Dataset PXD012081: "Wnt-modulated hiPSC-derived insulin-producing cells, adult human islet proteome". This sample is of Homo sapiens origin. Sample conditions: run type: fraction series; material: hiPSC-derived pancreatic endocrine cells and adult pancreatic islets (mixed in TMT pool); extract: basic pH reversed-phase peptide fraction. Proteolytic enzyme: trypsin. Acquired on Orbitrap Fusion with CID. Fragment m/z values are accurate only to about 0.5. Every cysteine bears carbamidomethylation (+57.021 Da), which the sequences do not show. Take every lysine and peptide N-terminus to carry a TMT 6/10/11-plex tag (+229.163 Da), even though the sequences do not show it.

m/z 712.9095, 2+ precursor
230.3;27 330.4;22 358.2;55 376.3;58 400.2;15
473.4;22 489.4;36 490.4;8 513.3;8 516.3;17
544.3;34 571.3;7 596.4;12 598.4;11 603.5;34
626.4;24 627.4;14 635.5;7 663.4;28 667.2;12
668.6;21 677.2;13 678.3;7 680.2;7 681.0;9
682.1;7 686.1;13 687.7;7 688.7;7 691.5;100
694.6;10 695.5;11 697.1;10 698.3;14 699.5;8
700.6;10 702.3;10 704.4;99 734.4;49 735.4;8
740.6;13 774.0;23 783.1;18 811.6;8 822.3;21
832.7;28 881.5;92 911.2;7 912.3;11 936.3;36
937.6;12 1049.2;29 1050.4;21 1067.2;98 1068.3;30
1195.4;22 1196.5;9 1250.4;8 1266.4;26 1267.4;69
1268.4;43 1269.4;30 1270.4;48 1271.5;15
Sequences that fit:
* QWFMNLK | confident
PTMs: only the fixed ones; Theoretical neutral mass: 1423.8052 Da; Backbone bonds with an ion: 6 of 6; Source protein: PAX3- and PAX7-binding protein 1 (PAXBP1, Q9Y5B6); Taxon: Homo sapiens; Observed mass: 1423.804 Da; Order taken from the database: none
Ion assignments: y1 376.3; y2 489.4; y3 603.5; y4 734.4; y5 881.5; y6 1067.2; b1 358.2; b2 544.3; b3 691.5; b4 822.3; b5 936.3; a1 330.4; a2 516.3; a3 663.4; p-H2O 2+ 704.4; y2 iso1 490.4; y4 iso1 735.4; y6 iso1 1068.3